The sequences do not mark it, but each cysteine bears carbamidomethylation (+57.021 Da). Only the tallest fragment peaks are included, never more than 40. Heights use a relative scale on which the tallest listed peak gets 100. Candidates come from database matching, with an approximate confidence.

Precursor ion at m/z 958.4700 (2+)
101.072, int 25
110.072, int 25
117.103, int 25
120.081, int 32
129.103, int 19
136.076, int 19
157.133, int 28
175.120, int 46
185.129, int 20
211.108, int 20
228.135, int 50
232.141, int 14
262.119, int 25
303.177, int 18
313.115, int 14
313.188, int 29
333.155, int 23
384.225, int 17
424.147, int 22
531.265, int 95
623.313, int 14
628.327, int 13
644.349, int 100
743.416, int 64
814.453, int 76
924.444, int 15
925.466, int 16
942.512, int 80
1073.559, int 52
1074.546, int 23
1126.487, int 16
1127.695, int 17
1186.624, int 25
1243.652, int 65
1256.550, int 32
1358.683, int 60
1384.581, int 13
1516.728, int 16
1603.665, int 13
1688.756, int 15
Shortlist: {"VQGDGTN(deam)GLMQAVINNQR": 0.99}
PTMs: deamidation on N7
Chemical formula: C77H130N26O29S
Calculated monoisotopic mass: 1914.9218 Da
Precursor error: +1.9 ppm
Explained intensity: 60%
Precursor neutral mass: 1914.925 Da
Residues the ladder does not order: V1-Q2, G3-T6
Fragment assignments: 175.120 is y1; 303.177 is y2; 531.265 is y4; 644.349 is y5; 743.416 is y6; 814.453 is y7; 942.512 is y8; 1073.559 is y9; 1186.624 is y10; 1243.652 is y11; 1358.683 is y12; 228.135 is b2; 211.108 is b2-17; 101.072 is imm. Q

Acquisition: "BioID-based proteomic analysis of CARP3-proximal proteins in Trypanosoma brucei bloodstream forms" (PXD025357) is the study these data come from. organism=Trypanosoma brucei. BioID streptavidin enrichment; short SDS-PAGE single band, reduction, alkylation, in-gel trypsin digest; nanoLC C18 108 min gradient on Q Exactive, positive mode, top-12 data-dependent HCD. Recorded for this sample: material: cells; time: bloodstream form. Cleavage enzyme: trypsin. The data come from Q Exactive. Note that fragments of known charge are reported as if singly charged.